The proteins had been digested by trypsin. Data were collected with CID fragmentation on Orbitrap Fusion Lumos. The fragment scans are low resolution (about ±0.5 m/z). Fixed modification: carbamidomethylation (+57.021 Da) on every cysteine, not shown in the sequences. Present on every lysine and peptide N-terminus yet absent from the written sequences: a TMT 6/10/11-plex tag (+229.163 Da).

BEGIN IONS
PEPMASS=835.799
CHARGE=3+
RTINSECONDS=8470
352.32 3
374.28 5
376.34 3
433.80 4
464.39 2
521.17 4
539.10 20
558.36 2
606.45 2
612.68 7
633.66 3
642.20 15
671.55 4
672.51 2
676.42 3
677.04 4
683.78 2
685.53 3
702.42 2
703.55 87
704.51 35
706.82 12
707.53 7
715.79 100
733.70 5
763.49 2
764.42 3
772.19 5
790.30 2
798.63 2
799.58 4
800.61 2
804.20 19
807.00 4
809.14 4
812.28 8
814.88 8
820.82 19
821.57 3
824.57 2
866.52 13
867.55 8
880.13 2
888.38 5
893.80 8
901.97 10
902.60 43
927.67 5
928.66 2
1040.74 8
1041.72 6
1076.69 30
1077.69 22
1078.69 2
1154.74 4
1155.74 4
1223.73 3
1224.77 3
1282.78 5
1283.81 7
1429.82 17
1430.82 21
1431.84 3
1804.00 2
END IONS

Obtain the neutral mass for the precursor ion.
(m/z − 1.00728) × 3 = 2504.375 Da.

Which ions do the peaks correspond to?
376.34  y1
606.45  y3
703.55  y4
352.32  y4²⁺
866.52  y5
433.80  y5²⁺
1076.69  y7
539.10  y7²⁺
1223.73  y8
612.68  y8²⁺
676.42  y9²⁺
733.70  y10²⁺
558.36  b3
671.55  b4
799.58  b5
927.67  b6
1040.74  b7
1154.74  b8
1282.78  b9
642.20  b9²⁺
1429.82  b10
715.79  b10²⁺
820.82  b12²⁺
901.97  b13²⁺
685.53  y4-H2O
706.82  b10-H2O²⁺ or b10-NH3²⁺
704.51  y4 isotope
800.61  b5 isotope
867.55  y5 isotope
928.66  b6 isotope
1041.72  b7 isotope
1077.69  y7 isotope
1155.74  b8 isotope

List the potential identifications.
ISQIQQLNQM(+15.99)PLYPTEK 99%

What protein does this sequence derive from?
RNA helicase aquarius (AQR, O60306), residues 415 to 431.

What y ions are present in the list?
y1, y3, y4, y5, y7, y8, y9 and y10.

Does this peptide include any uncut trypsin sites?
There are none.

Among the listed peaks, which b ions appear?
b3, b4, b5, b6, b7, b8, b9, b10, b12 and b13.